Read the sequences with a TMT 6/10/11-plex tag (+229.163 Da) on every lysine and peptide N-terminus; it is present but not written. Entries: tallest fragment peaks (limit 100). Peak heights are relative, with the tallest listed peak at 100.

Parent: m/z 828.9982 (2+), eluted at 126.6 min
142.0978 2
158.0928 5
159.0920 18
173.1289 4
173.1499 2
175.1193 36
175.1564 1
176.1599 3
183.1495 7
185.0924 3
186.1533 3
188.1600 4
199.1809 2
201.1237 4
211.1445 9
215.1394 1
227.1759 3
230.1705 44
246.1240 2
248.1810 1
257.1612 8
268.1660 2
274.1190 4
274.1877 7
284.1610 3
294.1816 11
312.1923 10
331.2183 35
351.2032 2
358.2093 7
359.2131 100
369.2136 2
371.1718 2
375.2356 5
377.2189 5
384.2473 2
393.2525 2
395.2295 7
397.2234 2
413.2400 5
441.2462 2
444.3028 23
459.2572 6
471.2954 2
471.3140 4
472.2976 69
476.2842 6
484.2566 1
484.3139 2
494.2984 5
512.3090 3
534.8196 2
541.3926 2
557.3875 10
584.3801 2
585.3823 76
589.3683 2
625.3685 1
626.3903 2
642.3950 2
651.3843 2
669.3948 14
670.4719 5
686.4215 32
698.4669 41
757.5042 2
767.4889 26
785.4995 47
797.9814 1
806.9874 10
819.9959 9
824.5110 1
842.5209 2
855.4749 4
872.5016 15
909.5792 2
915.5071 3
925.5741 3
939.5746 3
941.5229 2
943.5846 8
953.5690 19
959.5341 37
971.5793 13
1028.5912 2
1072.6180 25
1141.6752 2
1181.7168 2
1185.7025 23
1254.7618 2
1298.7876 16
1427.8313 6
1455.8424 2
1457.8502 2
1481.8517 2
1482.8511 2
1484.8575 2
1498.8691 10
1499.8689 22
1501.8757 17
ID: EILISWPLTTVR 0.99
Chemical formula: C75[13C]4H130N17[15N]O20
Monoisotopic mass: 1655.9813 Da
Precursor error: +0.3 ppm
Backbone bonds with an ion: 11 of 11
Protein match: Rhea, isoform B (rhea, Q9VSL8)
Protein's organism: Drosophila melanogaster
Neutral mass: 1655.982 Da
Order taken from the database: none
Matched peaks:
175.1193	y1+
274.1877	y2+
375.2356	y3+
476.2842	y4+
589.3683	y5+
686.4215	y6+
872.5016	y7+
959.5341	y8+
1072.6180	y9+
1185.7025	y10+
1298.7876	y11+
359.2131	b1+
472.2976	b2+
585.3823	b3+
698.4669	b4+
785.4995	b5+
971.5793	b6+
1181.7168	b8+
158.0928	y1-NH3+
257.1612	y2-NH3+
358.2093	y3-NH3+
459.2572	y4-NH3+
669.3948	y6-NH3+
855.4749	y7-NH3+
941.5229	y8-H2O+
767.4889	b5-H2O+
953.5690	b6-H2O+
331.2183	a1+
444.3028	a2+
557.3875	a3+
670.4719	a4+
757.5042	a5+
943.5846	a6+
819.9959	precursor-H2O++
173.1289	int. IS-CO
183.1495	int. PL-CO
199.1809	int. IL-CO
201.1237	int. IS
211.1445	int. PL
215.1394	int. LT
227.1759	int. IL
246.1240	int. SW-CO
274.1190	int. SW
294.1816	int. PLT-H2O
312.1923	int. PLT
371.1718	int. SWP
397.2234	int. WPL
413.2400	int. PLTT
484.2566	int. ISWP
512.3090	int. PLTTV
159.0920	imm W
230.1705	intact tag

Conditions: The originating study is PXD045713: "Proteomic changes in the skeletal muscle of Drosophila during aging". The sample was taken from Drosophila melanogaster. Experimental condition: run type: fraction series; strain: w1118; material: thorax (skeletal muscle), male; mixed conditions: age 1 week and 8 weeks; fraction: 13. Enzymatic digestion was performed using trypsin. Fragmentation by HCD; spectra measured on Orbitrap Fusion.